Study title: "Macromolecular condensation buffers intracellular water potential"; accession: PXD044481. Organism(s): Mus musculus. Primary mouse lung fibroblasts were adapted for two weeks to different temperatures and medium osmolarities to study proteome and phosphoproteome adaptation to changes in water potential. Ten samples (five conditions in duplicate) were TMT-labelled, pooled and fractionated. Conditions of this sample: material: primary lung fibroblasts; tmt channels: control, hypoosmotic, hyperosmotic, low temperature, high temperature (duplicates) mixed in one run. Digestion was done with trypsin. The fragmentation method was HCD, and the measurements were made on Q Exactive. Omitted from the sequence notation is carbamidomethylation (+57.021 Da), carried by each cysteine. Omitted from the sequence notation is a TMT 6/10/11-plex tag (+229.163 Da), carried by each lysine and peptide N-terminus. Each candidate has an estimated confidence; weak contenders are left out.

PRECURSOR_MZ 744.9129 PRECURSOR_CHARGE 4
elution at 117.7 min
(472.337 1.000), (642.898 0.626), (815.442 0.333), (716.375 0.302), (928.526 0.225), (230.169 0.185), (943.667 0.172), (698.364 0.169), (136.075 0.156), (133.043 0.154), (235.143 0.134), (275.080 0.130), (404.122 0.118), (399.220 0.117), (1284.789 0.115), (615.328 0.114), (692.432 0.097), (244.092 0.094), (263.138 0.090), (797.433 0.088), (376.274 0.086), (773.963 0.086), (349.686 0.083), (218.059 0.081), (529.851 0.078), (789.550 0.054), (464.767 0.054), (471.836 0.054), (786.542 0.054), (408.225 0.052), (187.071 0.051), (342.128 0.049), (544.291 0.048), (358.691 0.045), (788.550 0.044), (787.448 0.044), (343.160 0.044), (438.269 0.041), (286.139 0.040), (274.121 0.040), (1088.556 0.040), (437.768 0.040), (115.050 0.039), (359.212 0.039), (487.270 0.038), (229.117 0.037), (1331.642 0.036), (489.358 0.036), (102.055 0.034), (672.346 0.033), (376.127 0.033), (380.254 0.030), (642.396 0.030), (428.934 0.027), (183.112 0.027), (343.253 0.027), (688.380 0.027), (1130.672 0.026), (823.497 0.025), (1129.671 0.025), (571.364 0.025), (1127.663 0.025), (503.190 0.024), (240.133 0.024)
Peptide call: EQGATVLCGGEVYVPEDPKLK
Probability: 99%
Lower-ranked matches: n/a
Mods: only the fixed ones
Formula: C124[13C]12H221N28[15N]3O40S
Theoretical neutral mass: 2975.6246 Da
Error: -0.7 ppm
Matched intensity: 85%
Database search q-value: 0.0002
Observed mass: 2975.622 Da
What each peak is: 102.06 [immonium E]; 115.05 [int GG]; 133.04 [immonium C(cam)]; 136.08 [immonium Y]; 187.07 [int GE]; 218.06 [int CG]; 229.12 [int EV]; 230.17 [tag ion]; 235.14 [int VY-CO]; 244.09 [int GGE]; 263.14 [int VY]; 274.12 [int LC]; 275.08 [int CGG]; 286.14 [int GEV]; 342.13 [int PED]; 343.16 [int GGEV]; 359.21 [b1]; 376.27 [y1]; 404.12 [int CGGE]; 428.93 [y7+++]; 472.34 [y4++]; 487.27 [b2]; 489.36 [y2]; 529.85 [y5++]; 544.29 [b3]; 615.33 [b4]; 642.90 [y7++]; 688.38 [a5]; 692.43 [y8++]; 698.36 [b5-H2O]; 716.38 [b5]; 773.96 [y9++]; 787.45 [a6]; 797.43 [b6-H2O]; 815.44 [b6]; 823.50 [y10++]; 928.53 [b7]; 943.67 [y4]; 1088.56 [b8]; 1284.79 [y7]; 1331.64 [b11]